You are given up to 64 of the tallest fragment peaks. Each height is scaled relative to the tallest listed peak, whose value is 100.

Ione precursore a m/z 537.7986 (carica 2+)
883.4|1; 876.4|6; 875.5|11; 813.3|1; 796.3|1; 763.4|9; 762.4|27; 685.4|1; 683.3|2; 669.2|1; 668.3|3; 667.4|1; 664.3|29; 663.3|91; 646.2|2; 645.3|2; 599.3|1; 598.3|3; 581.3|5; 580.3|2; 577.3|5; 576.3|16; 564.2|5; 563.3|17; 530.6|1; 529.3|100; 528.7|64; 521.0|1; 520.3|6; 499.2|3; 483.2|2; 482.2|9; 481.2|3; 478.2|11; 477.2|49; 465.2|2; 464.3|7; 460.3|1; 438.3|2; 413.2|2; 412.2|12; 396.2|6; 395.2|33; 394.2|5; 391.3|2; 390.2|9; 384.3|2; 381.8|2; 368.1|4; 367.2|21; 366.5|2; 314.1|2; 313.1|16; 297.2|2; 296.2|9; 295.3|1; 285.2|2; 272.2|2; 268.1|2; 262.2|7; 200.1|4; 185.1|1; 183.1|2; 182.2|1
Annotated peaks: y2 +SR = 262.2, y3 +Q = 390.2, y4 +S = 477.2, y5 +V = 576.3, y6 +S = 663.3, y7 +V = 762.4, y7 2+ = 381.8, y8 +L = 875.5, b2 +QA = 200.1, b3 +L = 313.1, b4 +V = 412.2, b5 +S = 499.2, b6 +V = 598.3, b3-NH3 = 296.2, b4-H2O = 394.2, b4-NH3 = 395.2, b5-H2O = 481.2, b5-NH3 = 482.2, b6-H2O = 580.3, b6-NH3 = 581.3, b7-NH3 = 668.3, a4 = 384.3, precursor-H2O 2+ = 528.7, y3 isotope = 391.3, b4-NH3 isotope = 396.2, b4 isotope = 413.2, y4 isotope = 478.2, b5-NH3 isotope = 483.2, y5 isotope = 577.3, b6 isotope = 599.3, y6 isotope = 664.3, b7-NH3 isotope = 669.2, y7 isotope = 763.4, y8 isotope = 876.4
Putative IDs:
1. QALVSVSQSR, very high
Mods: none
Calculated mass: 1073.5829 Da
Precursor error: -0.3 ppm
Explained intensity: 70%
From protein: Keratin, type II cytoskeletal 1b (Krt77, Q6IFZ6)
Position in protein: 32-41

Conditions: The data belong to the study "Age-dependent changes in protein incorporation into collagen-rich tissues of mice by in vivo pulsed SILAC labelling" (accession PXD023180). The sample originates from Mus musculus. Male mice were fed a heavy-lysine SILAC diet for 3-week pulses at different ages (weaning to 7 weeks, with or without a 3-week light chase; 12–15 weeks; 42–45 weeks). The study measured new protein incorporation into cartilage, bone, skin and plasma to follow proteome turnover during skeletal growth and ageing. The sample: treatment: pulsed SILAC heavy lysine diet. The digestion used trypsin. The method of fragmentation was CID. Fragment masses are of low resolution, good to about 0.5 m/z.